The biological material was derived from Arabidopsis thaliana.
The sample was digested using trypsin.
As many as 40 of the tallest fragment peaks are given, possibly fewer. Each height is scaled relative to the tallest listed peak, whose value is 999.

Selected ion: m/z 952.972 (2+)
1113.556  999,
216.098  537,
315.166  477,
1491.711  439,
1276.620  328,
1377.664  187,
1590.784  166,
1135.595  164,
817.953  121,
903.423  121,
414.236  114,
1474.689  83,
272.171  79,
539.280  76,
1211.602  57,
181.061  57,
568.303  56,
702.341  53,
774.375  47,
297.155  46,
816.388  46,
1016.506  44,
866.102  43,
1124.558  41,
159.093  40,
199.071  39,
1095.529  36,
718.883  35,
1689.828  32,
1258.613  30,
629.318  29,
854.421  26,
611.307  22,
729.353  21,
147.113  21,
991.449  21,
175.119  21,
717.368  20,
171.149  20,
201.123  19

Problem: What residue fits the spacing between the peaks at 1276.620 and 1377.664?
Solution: Here the gap is 101.044, a match for threonine (T) with its residue mass of 101.048.

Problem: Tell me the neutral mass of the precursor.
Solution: 1903.929 Da, obtained as 2 × (m/z − 1.00728).

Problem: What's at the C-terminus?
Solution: K, lysine.

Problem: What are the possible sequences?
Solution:
* SQVVNTYPLSNYSFGTK - 0.99

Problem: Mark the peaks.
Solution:
147.113 → y1
199.071 → b2-NH3
201.123 → int. LS
216.098 → b2
297.155 → b3-H2O
315.166 → b3
414.236 → b4
539.280 → y5
611.307 → b6-H2O
629.318 → b6
702.341 → y6
774.375 → b7-H2O
816.388 → y7
903.423 → y8
1016.506 → y9
1095.529 → y10-H2O
1113.556 → y10
1258.613 → y11-H2O
1276.620 → y11
1377.664 → y12
1474.689 → y13-NH3
1491.711 → y13
1590.784 → y14
1689.828 → y15

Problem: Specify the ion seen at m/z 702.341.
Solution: The m/z 702.341 peak is y6, meaning the last 6 residues (YSFGTK), charge 1+.

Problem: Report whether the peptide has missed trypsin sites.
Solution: Missed cleavages: none.